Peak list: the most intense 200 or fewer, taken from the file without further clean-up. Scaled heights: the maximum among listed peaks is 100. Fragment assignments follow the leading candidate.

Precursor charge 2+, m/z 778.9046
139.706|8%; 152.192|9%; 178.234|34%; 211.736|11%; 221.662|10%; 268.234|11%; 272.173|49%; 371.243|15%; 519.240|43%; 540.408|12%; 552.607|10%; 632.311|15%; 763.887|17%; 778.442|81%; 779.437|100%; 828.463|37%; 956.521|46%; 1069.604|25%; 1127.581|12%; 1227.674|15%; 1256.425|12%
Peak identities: 272.173 = y2 +PR; 371.243 = y3 +V; 828.463 = y7; 956.521 = y8 +Q; 1069.604 = y9 +L; 1227.674 = y11 +GT
Leading candidate: ANGSGTLQTENIVPR - probable
Elemental formula: C64H109N21O24 | Error: -0.5 ppm | Matched intensity: 33% | Bond coverage: 6 of 14 | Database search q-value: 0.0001 | Protein's organism: Trichoplusia ni | Stretches of unproven order: A1-S4, G5-T6, T9-I12, P14-R15

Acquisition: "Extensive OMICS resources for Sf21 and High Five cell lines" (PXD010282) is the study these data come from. The study's record names Spodoptera frugiperda and Trichoplusia ni. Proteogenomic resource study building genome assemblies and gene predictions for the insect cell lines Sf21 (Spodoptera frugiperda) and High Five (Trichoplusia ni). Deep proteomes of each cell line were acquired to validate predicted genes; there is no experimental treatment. Experimental condition: strain: High Five; material: cells; extract: tryptic peptides, high pH reversed-phase prefractionated; method: MaxQuant Andromeda peak list, HCD FTMS. The protein sample was treated with trypsin for digestion. Peaks come from MaxQuant's processed lists, in which most multiply charged fragments are given as 1+.